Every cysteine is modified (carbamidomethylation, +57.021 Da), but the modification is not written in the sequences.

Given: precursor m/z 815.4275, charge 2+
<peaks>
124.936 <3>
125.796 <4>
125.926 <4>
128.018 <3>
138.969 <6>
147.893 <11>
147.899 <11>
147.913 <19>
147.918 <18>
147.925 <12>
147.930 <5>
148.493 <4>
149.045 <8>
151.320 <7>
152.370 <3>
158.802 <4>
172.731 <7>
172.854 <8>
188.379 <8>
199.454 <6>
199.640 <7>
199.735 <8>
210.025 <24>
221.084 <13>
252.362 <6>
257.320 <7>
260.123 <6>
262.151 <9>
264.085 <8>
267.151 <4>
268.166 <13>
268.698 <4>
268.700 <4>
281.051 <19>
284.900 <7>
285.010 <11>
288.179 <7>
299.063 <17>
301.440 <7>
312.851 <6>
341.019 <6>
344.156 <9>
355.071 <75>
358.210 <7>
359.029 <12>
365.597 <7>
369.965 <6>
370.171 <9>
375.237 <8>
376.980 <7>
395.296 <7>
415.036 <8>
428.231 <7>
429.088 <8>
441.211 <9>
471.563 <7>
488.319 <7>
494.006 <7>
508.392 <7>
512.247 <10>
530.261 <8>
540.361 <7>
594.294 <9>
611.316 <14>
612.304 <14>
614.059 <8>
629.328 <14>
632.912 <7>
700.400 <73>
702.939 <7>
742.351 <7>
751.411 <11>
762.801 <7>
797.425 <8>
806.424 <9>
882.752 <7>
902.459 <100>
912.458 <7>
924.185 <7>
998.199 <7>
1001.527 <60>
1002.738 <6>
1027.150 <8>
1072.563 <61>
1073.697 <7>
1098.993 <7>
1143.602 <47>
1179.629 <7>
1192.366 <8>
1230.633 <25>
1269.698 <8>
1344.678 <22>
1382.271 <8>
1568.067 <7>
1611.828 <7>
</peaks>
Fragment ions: 262.151 y(2) +SR; 375.237 y(3) +I; 488.319 y(4) +L; 700.400 y(6) +PD; 902.459 y(8) +SD; 1001.527 y(9) +V; 1072.563 y(10) +A; 1143.602 y(11) +A; 1230.633 y(12) +S; 1344.678 y(13) +N; 629.328 b(7); 358.210 y(3)-NH3; 268.166 b(3)-H2O; 611.316 b(7)-H2O; 612.304 b(7)-NH3; 806.424 precursor-H2O++; 344.156 internal-NSAA
Putative peptide: VSVNSAAVSDPDLISR
Probability correct: 0.99
Also possible: none found
Calculated monoisotopic mass: 1628.8370 Da | Precursor error: +2.1 ppm | Share of listed intensity explained: 42% | Protein: Imidazole glycerol phosphate synthase subunit HisF (hisF, Q3ZY29) | Taxon: Dehalococcoides mccartyi | Precursor neutral mass: 1628.840 Da

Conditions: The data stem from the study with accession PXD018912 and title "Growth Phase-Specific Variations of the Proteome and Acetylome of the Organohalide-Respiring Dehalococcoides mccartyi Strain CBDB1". Sample source (organism): Dehalococcoides mccartyi CBDB1. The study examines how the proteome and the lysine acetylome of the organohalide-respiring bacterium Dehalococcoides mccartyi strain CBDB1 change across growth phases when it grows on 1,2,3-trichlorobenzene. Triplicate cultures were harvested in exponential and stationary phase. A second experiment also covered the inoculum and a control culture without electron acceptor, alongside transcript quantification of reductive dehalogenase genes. Experimental condition: strain: CBDB1; material: cells; medium: carbonate-buffered synthetic medium with acetate, hydrogen and 1,2,3-trichlorobenzene. Cleavage enzyme: trypsin.